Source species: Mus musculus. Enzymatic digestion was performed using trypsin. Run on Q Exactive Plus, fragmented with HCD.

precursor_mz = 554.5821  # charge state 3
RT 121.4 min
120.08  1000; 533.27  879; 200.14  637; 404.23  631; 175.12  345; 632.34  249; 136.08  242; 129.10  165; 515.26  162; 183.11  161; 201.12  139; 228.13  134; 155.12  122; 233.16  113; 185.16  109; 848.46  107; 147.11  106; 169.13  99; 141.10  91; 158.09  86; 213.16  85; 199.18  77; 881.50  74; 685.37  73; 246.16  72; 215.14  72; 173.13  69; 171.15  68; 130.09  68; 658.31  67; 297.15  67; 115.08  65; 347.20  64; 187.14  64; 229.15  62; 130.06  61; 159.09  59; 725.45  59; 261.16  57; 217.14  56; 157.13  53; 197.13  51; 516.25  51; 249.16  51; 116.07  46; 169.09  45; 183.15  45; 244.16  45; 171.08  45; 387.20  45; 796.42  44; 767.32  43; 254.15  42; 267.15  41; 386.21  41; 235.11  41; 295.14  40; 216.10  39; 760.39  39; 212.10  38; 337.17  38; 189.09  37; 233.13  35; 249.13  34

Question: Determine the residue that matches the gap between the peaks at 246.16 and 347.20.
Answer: Difference 101.04, in line with threonine (T) (residue mass 101.05).

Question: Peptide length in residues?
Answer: Number of residues: 15.

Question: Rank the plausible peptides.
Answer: NICFFSTNCVEGTAR
Confidence: almost certain, 99%

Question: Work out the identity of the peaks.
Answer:
120.08 → Imm-F
158.09 → y1-NH3+
171.08 → internal ST-H2O
175.12 → y1+
189.09 → internal ST
200.14 → a2+
216.10 → internal TN
228.13 → b2+
235.11 → internal FS
246.16 → y2+
347.20 → y3+
386.21 → y4-H2O+
387.20 → y4-NH3+
404.23 → y4+
515.26 → y5-H2O+
533.27 → y5+
632.34 → y6+

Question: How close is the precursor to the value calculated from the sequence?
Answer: theoretical_mz=554.5852; error=-5.6 ppm.

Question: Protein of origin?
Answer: Sodium/potassium-transporting ATPase subunit alpha-2 (Atp1a2, Q6PIE5), residues 239 to 253.